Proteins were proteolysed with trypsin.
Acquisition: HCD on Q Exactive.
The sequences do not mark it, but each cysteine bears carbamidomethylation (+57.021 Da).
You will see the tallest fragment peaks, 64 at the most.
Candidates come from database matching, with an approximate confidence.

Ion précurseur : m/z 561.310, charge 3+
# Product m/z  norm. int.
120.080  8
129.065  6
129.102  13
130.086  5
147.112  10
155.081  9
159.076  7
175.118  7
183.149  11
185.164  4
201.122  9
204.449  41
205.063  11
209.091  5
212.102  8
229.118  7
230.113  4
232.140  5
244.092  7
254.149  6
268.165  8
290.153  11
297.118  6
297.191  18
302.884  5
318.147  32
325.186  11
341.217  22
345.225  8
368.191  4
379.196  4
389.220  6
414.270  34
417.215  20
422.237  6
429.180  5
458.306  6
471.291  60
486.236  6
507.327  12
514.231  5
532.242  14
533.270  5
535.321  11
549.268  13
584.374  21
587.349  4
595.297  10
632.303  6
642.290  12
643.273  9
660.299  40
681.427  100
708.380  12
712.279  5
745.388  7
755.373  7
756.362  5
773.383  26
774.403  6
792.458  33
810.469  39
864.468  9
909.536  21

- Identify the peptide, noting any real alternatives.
  M[Oxidation]GLVDQLVEPLGPGIK
Certainty: high, 99%
Also possible: nothing close

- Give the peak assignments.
  y1+ (147.112), y4+ (414.270), y5+ (471.291), y6+ (584.374), y7+ (681.427), y7++ (341.217), y8+ (810.469), y9+ (909.536), b2+ (205.063), b3+ (318.147), b4+ (417.215), b5+ (532.242), b6+ (660.299), b7+ (773.383), y1-H2O+ (129.102), y1-NH3+ (130.086), y8-H2O+ (792.458), b3-CH4SO+ (254.149), b5-H2O+ (514.231), b6-H2O+ (642.290), b6-NH3+ (643.273), b7-H2O+ (755.373), b7-NH3+ (756.362), a3+ (290.153), a4+ (389.220), a6+ (632.303), a7+ (745.388), int(GP) (155.081), int(VE-CO) (201.122), int(GPG) (212.102), int(VE) (229.118), int(DQ) (244.092), int(PLG) (268.165), int(LGPG) (325.186), int(PLGPG) (422.237), int(PLGPGI) (535.321)

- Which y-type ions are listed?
  y1, y4, y5, y6, y7, y8 and y9.

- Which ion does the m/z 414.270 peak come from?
  m/z 414.270 is y4+: the last 4 residues (PGIK), charge 1+.

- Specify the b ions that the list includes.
  b2, b3, b4, b5, b6 and b7.